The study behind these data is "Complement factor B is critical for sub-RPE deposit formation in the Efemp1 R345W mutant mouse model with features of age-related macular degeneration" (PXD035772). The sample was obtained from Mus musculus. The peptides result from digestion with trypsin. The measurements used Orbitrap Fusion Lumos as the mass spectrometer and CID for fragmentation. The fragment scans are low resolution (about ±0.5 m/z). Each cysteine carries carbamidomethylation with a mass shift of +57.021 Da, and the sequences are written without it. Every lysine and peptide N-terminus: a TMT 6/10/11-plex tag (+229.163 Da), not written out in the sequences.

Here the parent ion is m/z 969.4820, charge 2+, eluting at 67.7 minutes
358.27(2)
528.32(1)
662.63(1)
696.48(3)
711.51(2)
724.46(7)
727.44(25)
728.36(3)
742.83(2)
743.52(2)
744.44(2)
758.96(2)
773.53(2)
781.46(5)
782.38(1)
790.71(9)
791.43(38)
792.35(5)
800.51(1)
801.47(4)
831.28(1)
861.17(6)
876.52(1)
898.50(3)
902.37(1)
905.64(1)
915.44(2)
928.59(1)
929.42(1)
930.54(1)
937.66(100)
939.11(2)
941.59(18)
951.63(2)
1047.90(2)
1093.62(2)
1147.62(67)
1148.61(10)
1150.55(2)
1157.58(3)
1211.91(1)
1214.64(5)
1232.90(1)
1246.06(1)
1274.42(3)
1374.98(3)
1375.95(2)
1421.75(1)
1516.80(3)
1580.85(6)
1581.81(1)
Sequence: GAP[Oxidation]GPVGPPGDP[Oxidation]GLM[Oxidation]GER (0.40)
Observed mass: 1936.949 Da
Marked peaks: 791.43 -> y7 | 1157.58 -> y11 | 1214.64 -> y12 | 1580.85 -> y16 | 790.71 -> y16++ | 358.27 -> b2 | 528.32 -> b4 | 724.46 -> b6 | 781.46 -> b7 | 1147.62 -> b11 | 696.48 -> a6 | 782.38 -> b7 13C | 792.35 -> y7 13C | 1148.61 -> b11 13C | 1581.81 -> y16 13C